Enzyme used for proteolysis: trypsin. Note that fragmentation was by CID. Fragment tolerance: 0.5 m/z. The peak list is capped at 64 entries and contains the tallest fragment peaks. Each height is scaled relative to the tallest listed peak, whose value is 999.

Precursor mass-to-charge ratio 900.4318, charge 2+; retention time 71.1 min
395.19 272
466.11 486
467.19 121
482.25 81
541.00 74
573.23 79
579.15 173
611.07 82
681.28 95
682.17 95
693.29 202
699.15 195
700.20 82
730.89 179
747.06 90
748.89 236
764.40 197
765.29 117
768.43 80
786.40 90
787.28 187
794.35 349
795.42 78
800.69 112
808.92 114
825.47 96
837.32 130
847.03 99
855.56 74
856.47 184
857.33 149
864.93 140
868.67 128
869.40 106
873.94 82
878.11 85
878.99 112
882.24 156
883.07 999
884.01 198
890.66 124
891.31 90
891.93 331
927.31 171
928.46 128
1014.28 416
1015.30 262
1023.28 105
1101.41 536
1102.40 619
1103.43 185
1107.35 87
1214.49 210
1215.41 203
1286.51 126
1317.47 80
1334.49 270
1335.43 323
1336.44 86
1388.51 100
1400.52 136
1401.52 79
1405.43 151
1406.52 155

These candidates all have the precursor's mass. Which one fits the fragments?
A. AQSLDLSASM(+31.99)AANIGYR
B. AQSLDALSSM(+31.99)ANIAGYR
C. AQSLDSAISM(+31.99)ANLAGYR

B, which is AQSLDALSSM(+31.99)ANIAGYR.

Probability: 90%
Peak labels:
  395.19 y3
  466.11 y4
  467.19 y4 M+1
  579.15 y5
  681.28 b7-H2O
  682.17 b7-NH3
  693.29 y6
  699.15 b7
  700.20 b7 M+1
  764.40 y7
  765.29 y7 M+1
  786.40 b8
  864.93 y16++
  891.31 precursor-H2O++
  927.31 y8
  928.46 y8 M+1
  1014.28 y9
  1015.30 y9 M+1
  1101.41 y10
  1107.35 b11
  1214.49 y11
  1215.41 y11 M+1
  1317.47 b13-NH3
  1334.49 b13
  1388.51 b14-NH3
  1400.52 y13
  1401.52 y13 M+1
  1405.43 b14
  1406.52 b14 M+1